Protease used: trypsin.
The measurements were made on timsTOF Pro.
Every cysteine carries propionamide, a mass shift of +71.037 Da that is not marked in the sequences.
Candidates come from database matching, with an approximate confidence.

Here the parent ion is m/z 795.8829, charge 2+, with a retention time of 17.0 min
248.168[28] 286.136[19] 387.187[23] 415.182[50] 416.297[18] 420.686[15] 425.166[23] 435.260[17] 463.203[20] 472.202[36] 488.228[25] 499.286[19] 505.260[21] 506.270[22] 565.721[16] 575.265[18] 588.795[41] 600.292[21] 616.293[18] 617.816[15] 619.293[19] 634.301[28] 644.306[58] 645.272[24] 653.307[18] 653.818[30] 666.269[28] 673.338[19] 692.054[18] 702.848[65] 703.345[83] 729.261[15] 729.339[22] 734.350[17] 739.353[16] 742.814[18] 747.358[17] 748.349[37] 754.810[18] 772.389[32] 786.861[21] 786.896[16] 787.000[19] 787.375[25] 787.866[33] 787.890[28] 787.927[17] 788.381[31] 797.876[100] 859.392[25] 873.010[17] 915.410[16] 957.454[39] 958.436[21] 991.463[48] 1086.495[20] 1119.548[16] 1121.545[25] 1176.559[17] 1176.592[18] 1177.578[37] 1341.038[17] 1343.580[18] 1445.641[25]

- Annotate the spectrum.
    286.14 b3+
  387.19 a4+
  415.18 b4+
  420.69 b8-H2O++
  472.20 b5+
  488.23 y4-NH3+
  505.26 y4+
  588.80 y10++
  600.29 b6+
  616.29 y5-H2O+
  634.30 y5+
  644.31 y11-H2O++
  653.31 y11++
  702.85 y12++
  703.35 y12++ isotope
  729.34 b7+
  786.86 p-H2O++
  787.38 p-NH3++
  957.45 b9+
  991.46 y8+
  1086.50 b10+
  1119.55 y9+
  1176.56 y10+
  1343.58 b12+

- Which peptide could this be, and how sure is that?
  GEVEGKEEVEQETK
Assignment confidence: secure, 99%

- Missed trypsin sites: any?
  The chain stayed uncut after K6, which makes 1.

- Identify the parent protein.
  Neurofilament medium polypeptide (NEFM, P07197), residues 804 to 817.

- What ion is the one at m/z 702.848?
  m/z 702.848, ion y12++, the last 12 residues (VEGKEEVEQETK), charge 2+.